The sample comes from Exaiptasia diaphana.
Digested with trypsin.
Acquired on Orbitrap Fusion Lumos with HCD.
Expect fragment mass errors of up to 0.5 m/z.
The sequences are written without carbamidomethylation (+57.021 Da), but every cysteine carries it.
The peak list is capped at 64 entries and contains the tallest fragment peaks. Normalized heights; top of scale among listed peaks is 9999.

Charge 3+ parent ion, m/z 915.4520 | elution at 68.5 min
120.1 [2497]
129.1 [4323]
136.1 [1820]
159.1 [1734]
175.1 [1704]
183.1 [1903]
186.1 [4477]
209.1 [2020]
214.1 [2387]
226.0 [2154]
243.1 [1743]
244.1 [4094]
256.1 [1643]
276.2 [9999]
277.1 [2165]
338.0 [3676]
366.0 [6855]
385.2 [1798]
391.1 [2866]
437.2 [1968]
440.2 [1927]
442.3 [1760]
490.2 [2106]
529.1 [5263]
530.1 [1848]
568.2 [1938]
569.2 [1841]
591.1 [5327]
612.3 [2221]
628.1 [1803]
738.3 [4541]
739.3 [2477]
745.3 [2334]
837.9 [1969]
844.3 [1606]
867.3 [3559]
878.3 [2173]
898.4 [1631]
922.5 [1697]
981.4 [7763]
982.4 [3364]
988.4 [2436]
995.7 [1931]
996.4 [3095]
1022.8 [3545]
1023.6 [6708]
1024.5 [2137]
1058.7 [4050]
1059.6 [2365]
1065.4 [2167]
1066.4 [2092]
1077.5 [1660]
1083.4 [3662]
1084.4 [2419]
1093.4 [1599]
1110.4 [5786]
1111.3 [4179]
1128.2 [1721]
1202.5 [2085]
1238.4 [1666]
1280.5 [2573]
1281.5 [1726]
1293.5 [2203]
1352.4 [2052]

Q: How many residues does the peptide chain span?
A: Residue count: 25.

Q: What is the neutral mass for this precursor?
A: Subtract 1.00728 from the m/z and multiply the result by 3: 2743.334 Da.

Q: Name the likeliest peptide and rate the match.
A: VKVDGLGPDDSPIVNQENEFTVDTR
How sure: near certain

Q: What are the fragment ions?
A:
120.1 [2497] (imm. F)
129.1 [4323] (?)
136.1 [1820] (?)
159.1 [1734] (?)
175.1 [1704] (y(1))
183.1 [1903] (?)
186.1 [4477] (?)
209.1 [2020] (?)
214.1 [2387] (?)
226.0 [2154] (?)
243.1 [1743] (?)
244.1 [4094] (?)
256.1 [1643] (?)
276.2 [9999] (y(2))
277.1 [2165] (?)
338.0 [3676] (?)
366.0 [6855] (?)
385.2 [1798] (?)
391.1 [2866] (y(3))
437.2 [1968] (?)
440.2 [1927] (?)
442.3 [1760] (b(4))
490.2 [2106] (y(4))
529.1 [5263] (?)
530.1 [1848] (?)
568.2 [1938] (?)
569.2 [1841] (?)
591.1 [5327] (y(5) or b(12)++)
612.3 [2221] (b(6))
628.1 [1803] (?)
738.3 [4541] (y(6))
739.3 [2477] (y(6) 13C)
745.3 [2334] (b(15)-NH3++ or b(15)-H2O++)
837.9 [1969] (?)
844.3 [1606] (?)
867.3 [3559] (y(7))
878.3 [2173] (?)
898.4 [1631] (?)
922.5 [1697] (?)
981.4 [7763] (y(8))
982.4 [3364] (y(8) 13C)
988.4 [2436] (?)
995.7 [1931] (?)
996.4 [3095] (b(10))
1022.8 [3545] (?)
1023.6 [6708] (?)
1024.5 [2137] (?)
1058.7 [4050] (?)
1059.6 [2365] (?)
1065.4 [2167] (b(11)-H2O)
1066.4 [2092] (?)
1077.5 [1660] (b(20)++)
1083.4 [3662] (b(11))
1084.4 [2419] (b(11) 13C)
1093.4 [1599] (y(9)-NH3)
1110.4 [5786] (y(9))
1111.3 [4179] (y(9) 13C)
1128.2 [1721] (b(21)++)
1202.5 [2085] (?)
1238.4 [1666] (y(10))
1280.5 [2573] (?)
1281.5 [1726] (?)
1293.5 [2203] (b(13))
1352.4 [2052] (y(11))

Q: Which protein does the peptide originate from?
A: Calponin-homology (CH) domain-containing protein (A0A913WYH0), residues 1732 to 1756.

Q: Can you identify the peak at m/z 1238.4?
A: m/z 1238.4 is labelled y(10), which refers to the last 10 residues (QENEFTVDTR), charge 1+.

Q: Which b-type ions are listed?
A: b4, b6, b10, b11, b13, b20 and b21.

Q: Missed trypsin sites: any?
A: missed=1; after K2.